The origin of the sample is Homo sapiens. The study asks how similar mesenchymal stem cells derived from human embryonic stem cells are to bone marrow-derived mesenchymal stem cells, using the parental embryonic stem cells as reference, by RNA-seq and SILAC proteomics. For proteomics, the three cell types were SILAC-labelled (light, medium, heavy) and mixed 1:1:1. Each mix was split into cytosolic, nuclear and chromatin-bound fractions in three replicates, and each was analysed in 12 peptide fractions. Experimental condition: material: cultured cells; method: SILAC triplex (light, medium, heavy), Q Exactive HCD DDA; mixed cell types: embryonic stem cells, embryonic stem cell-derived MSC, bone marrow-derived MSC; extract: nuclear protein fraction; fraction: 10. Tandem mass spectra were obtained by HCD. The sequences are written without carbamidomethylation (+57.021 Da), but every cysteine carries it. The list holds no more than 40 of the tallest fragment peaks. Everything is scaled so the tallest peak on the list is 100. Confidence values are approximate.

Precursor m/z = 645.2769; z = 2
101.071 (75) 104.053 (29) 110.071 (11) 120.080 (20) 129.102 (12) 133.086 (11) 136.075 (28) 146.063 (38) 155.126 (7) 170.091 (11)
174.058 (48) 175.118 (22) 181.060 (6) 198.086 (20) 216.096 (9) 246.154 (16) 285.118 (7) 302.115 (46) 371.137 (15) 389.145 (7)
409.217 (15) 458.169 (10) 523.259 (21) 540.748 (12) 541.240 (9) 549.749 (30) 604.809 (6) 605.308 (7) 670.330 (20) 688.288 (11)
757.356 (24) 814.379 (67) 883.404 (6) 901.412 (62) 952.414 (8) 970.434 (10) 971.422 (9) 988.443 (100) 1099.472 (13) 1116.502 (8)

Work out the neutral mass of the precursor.
Applying (m/z − 1.00728) × 2 yields 1288.539 Da.

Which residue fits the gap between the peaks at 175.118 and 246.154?
The peaks are 71.036 apart, matching alanine (A) with residue mass 71.037.

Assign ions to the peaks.
175.12 is y1, 246.15 is y2, 409.22 is y3, 523.26 is y4, 670.33 is y5, 757.36 is y6, 814.38 is y7, 901.41 is y8, 988.44 is y9, 1116.50 is y10, 174.06 is b1, 302.12 is b2, 389.15 is b3, 883.40 is y8-H2O, 970.43 is y9-H2O, 971.42 is y9-NH3, 1099.47 is y10-NH3, 549.75 is y10-H2O(2+), 371.14 is b3-H2O, 458.17 is b4-H2O, 146.06 is a1, 198.09 is internal QS-H2O, 216.10 is internal QS, 101.07 is imm. Q, 104.05 is imm. M, 120.08 is imm. F, 136.08 is imm. Y

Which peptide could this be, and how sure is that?
[Acetyl]-MQSSGSFNYAR (confidence 99%)

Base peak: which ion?
The signal at m/z 988.443 is annotated y9: the last 9 residues (SSGSFNYAR), charge 1+.

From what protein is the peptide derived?
Palladin (PALLD, Q8WX93), residues 723 to 733.

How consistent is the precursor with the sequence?
Referenced to the computed m/z of 645.2826, the error is -8.8 ppm.